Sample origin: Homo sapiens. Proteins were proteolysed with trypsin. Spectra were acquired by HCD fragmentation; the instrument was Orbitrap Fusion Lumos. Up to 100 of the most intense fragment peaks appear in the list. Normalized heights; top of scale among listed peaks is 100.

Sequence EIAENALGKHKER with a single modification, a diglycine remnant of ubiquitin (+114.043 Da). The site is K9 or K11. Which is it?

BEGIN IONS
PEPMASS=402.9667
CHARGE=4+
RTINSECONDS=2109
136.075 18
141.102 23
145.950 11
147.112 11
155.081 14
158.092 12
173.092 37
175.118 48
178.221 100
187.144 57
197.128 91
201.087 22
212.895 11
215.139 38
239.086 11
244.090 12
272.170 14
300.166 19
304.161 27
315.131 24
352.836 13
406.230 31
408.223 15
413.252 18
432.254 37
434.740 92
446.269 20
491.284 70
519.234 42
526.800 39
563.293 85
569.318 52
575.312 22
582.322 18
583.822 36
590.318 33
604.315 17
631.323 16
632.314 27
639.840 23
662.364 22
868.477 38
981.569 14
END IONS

On the basis of y3 at 432.254 and y4 at 569.318, the site that fits is K9, not K11. With the modification at K9, the peptide reads EIAENALGK[GG]HKER.

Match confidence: 99%
Fragment annotation:
434.740 y6++
491.284 y7++
569.318 y4
175.118 y1
526.800 y8++
215.139 a2
868.477 y6
432.254 y3
173.092 int. AE-CO
583.822 y9++
406.230 y5++
304.161 y2
315.131 int. AEN
639.840 y10-NH3++
201.087 int. AE
575.312 y9-NH3++
300.166 int. GK[GG]
413.252 int. LGK[GG]
981.569 y7
272.170 int. GK[GG]-CO
158.092 y1-NH3